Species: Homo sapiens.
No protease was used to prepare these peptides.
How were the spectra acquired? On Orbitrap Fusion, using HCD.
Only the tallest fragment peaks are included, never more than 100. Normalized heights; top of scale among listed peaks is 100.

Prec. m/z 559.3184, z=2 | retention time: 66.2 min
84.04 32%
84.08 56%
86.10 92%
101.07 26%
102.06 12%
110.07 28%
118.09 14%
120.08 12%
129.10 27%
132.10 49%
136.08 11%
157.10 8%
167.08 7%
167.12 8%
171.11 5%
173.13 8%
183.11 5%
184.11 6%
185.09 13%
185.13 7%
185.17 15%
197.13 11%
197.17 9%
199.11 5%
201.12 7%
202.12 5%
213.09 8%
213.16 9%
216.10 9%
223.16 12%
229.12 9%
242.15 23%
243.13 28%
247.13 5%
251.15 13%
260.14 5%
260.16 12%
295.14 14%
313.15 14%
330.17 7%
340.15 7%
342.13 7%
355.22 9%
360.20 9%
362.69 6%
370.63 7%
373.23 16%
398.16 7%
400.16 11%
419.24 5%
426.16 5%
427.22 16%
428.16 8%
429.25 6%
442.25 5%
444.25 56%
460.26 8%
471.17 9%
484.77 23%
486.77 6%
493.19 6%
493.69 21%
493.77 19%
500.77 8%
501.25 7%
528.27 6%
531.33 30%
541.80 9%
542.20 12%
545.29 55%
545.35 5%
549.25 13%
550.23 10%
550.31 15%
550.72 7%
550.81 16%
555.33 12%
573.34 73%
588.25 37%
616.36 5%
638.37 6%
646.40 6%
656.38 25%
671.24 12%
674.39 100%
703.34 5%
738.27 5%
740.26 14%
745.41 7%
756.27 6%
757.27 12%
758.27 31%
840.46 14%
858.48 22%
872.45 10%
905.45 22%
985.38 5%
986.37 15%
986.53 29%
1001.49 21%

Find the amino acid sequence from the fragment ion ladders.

With m/z 559.3184 and charge 2+, the precursor has a neutral mass of 1116.622 Da.

Stepping through the y ions from the C-terminus, beginning from water plus a proton (19.018):
y1 132.10: +113.08 = L/I
y2 260.16: +128.06 = Q
y4 444.25: +184.09 = a mass that would fit P + S
y5 545.29: +101.04 = T
y7 745.41: +200.12 = a mass that would fit L/I + S, or T + V
From the final y ion to the full peptide (MH+): 372.22 = residues not identified by this step

The b series goes from the N-terminus, and its starting value is a proton (1.007):
b2 260.14: +259.13 = a mass that would fit K + M
b3 373.23: +113.09 = L/I
b4 460.26: +87.03 = S
b5 573.34: +113.08 = L/I
b6 674.39: +101.05 = T
b8 858.48: +184.09 = a mass that would fit P + S
b9 986.53: +128.05 = Q
Difference between MH+ less water and the last b ion: 113.09 = L/I

Together the steps give <gap 259.13>LSLT<gap 184.09>QL, with each open stretch written as its mass. L = Leu or Ile.

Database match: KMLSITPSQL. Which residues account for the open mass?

KM accounts for the 259.13 gap (calc. 259.135).
PS accounts for the 184.09 gap (calc. 184.085).
The whole peptide comes to 1116.621 Da, against 1116.622 measured.

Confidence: secure, 99%
Interpreted peaks: imm(Q-NH3) 84.04; imm(K-NH3) 84.08; imm(L/I) 86.10; imm(Q) 101.07; y1 132.10; PS-CO internal 157.10; PS-H2O internal 167.08; TP-CO internal 171.11; LS-CO internal 173.13; LS-H2O internal 183.11; PS internal 185.09; TP internal 199.11; LS internal 201.12; SQ internal 216.10; y2-H2O 242.15; y2-NH3 243.13; b2 260.14; y2 260.16; PSQ-H2O internal 295.14; PSQ internal 313.15; y3-NH3 330.17; b3-H2O 355.22; b3 373.23; y4-NH3 427.22; b4-H2O 442.25; y4 444.25; b4 460.26; b9-H2O²⁺ 484.77; b9²⁺ 493.77; y5-NH3 528.27; y5 545.29; a5 545.35; precursor-H2O²⁺ 550.31; precursor-NH3²⁺ 550.81; b5-H2O 555.33; b5 573.34; a6 646.40; b6-H2O 656.38; b6 674.39; y7 745.41; b8-H2O 840.46; b8 858.48; b9 986.53